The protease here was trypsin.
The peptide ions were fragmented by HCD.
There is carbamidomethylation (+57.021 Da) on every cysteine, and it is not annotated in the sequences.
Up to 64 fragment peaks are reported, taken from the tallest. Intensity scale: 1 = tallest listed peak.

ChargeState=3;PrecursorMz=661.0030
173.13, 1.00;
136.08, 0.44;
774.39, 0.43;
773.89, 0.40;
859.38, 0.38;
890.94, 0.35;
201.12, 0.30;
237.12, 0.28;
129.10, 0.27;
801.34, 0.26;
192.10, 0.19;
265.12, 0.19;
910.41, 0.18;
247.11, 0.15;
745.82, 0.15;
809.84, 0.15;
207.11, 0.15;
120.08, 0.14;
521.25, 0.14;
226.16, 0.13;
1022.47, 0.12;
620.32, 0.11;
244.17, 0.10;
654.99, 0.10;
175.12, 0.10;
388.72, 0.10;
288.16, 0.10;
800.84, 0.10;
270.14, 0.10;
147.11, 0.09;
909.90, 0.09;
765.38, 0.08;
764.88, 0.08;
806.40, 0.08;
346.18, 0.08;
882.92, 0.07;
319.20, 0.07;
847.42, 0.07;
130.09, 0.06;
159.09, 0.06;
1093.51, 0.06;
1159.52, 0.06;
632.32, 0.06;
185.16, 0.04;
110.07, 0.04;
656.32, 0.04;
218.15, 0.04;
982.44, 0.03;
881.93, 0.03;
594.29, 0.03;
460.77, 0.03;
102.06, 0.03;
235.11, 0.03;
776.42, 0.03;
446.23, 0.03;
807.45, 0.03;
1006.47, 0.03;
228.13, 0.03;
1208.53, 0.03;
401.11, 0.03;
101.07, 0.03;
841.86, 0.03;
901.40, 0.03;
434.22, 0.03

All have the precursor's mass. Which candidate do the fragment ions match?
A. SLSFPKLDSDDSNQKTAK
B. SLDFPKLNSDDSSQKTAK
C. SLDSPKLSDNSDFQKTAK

A
For the b and y ions, the match counts are 13 for A, 5 for B and 5 for C.

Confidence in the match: very strong, 99%
Fragment matches: 101.07 = imm Q; 120.08 = imm F; 129.10 = y(1)-H2O; 130.09 = y(1)-NH3; 147.11 = y(1); 173.13 = a(2); 201.12 = b(2); 207.11 = SF-CO internal; 218.15 = y(2); 226.16 = PK internal; 235.11 = SF internal; 270.14 = b(3)-H2O; 288.16 = b(3); 319.20 = y(3); 388.72 = y(7)^2+; 446.23 = y(8)^2+; 594.29 = y(16)^3+; 654.99 = prec-H2O^3+; 656.32 = PKLDSD internal; 764.88 = y(14)-H2O^2+; 765.38 = y(14)-NH3^2+; 773.89 = y(14)^2+; 774.39 = y(14)^2+ isotope; 776.42 = y(7); 847.42 = y(15)^2+; 881.93 = y(16)-H2O^2+; 890.94 = y(16)^2+; 1093.51 = y(10); 1208.53 = y(11)